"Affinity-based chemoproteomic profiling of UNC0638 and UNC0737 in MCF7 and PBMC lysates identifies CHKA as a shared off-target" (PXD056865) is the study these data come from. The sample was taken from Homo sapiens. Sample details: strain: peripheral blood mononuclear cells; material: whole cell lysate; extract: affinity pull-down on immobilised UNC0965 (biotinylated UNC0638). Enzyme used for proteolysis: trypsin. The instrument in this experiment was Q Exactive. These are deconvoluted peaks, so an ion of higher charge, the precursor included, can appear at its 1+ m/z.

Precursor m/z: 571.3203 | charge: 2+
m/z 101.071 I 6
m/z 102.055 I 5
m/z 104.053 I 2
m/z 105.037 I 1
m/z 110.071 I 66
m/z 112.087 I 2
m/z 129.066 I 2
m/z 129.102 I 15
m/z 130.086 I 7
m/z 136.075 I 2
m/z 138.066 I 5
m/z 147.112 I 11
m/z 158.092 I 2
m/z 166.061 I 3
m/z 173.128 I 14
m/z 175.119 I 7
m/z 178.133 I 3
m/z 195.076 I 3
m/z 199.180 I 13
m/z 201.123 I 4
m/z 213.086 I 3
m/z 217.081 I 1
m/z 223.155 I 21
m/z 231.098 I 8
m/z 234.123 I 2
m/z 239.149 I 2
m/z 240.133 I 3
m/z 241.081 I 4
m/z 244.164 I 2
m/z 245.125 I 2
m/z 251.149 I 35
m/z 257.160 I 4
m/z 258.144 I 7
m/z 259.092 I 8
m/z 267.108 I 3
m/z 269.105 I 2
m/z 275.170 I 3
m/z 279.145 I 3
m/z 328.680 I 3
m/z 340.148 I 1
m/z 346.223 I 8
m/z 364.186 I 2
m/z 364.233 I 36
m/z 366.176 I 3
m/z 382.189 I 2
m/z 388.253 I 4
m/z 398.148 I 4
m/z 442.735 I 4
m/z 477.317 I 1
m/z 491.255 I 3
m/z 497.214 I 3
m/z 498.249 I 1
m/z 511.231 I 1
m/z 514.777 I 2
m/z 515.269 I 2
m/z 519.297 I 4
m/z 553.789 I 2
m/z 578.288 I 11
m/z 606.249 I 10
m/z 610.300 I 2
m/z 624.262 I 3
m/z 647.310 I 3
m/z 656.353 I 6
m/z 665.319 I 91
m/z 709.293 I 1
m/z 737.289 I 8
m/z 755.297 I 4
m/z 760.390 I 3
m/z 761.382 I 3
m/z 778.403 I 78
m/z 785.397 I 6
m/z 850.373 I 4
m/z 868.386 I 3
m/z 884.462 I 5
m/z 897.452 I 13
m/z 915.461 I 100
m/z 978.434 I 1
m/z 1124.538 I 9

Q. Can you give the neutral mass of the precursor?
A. From (m/z − 1.00728) × 2 we get 1140.626 Da.

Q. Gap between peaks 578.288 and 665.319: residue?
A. A difference of 87.031 is observed; it matches serine (S), residue mass 87.032.

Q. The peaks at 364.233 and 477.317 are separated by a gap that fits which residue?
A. The interval measures 113.084 and matches leucine or isoleucine (L/I), residue mass 113.084.

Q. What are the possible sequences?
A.
1. LIHLSSTQSR (prob. 99%)

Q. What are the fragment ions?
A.
- y8, 915.461
- y6, 665.319
- y7, 778.403
- imm. H, 110.071
- b3, 364.233
- int(IH), 251.149
- int(IH-CO), 223.155
- int(LS-CO), 173.128
- y8-H2O, 897.452
- a2, 199.180
- y5, 578.288
- b3-H2O, 346.223
- y1, 175.119
- imm. Q, 101.071
- int(LS), 201.123
- y4, 491.255
- y7-NH3, 761.382
- y7-H2O, 760.390
- y6-H2O, 647.310
- y1-NH3, 158.092
- y2-NH3, 245.125
- imm. R-NH3, 112.087
- y9 2+, 514.777
- b4, 477.317

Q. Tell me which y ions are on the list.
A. y1, y4, y5, y6, y7, y8 and y9.

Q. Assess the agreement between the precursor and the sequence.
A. The calculated m/z is 571.3198, so the error is +0.8 ppm.

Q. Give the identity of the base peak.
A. m/z: 915.461 | Ion: y8 | Description: the last 8 residues (HLSSTQSR), charge 1+

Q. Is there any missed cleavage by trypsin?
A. Missed sites: 0.